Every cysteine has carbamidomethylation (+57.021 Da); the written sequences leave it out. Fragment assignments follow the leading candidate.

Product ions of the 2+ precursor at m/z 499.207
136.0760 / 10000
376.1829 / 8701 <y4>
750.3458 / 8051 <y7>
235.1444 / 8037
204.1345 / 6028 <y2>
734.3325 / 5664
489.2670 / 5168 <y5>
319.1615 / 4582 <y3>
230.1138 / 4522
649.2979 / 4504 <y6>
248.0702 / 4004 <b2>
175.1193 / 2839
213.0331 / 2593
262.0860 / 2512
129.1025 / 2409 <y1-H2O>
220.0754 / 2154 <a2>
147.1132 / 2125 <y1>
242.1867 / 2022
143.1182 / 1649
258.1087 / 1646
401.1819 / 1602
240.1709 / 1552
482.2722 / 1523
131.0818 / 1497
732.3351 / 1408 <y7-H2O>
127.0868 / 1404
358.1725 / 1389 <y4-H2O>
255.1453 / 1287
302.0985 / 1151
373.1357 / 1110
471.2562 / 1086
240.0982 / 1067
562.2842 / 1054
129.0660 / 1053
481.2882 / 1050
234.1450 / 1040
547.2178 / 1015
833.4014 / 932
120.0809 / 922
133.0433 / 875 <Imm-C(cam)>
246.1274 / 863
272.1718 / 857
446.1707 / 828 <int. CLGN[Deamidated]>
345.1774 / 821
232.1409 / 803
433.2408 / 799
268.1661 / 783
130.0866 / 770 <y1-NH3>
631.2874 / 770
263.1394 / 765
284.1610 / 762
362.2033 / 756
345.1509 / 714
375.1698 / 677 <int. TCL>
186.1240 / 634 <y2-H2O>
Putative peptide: SCTCLGN[Deamidated]GK
Probability correct: 0.99
Other candidates: none
Modified residues: deamidation on N7; Explained intensity: 44%; Observed mass: 996.399 Da
Further peaks fit a co-eluting peptide: YVGDEAQSK/2 at m/z 498.74, with 234.1450 [y2] | 263.1394 [b2] | 362.2033 [y3] | 433.2408 [y4] | 562.2842 [y5] | 734.3325 [y7] | 833.4014 [y8]

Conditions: The sample was sourced from Homo sapiens. The sample: clinical group: histologically normal; time: fetal; material: placenta; extract: basic reversed-phase peptide fractionation; method: basic reversed-phase fractionation, LTQ Orbitrap Elite; fraction: 16. Fragmentation = HCD.